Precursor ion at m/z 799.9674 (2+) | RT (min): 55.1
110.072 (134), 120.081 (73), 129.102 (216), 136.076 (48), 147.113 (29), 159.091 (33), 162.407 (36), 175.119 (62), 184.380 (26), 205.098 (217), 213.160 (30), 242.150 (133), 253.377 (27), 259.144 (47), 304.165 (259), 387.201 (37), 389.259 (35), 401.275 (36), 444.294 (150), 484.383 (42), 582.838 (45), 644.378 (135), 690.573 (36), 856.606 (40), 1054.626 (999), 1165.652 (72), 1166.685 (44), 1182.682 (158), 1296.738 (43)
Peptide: FGVLQPSLIAEGVLR
Probability correct: 99%
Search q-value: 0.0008
Protein's organism: Salmo salar
Order taken from the database: F1-G2, P6-I9, A10-E11, G12-L14
Fragment annotation: y1 (175.119), y4 (444.294), y6 (644.378), y10 (1054.626), y11 (1182.682), b2 (205.098), b3 (304.165), y11-17 (1165.652), y11-18^2 (582.838), VL internal (213.160), LQ internal (242.150), immonium F (120.081)

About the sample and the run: Sample source (organism): Salmo salar. Sample details: material: skin mucus; time: 7 weeks of feeding. Cleavage enzyme: trypsin. Measured on Q Exactive (HCD).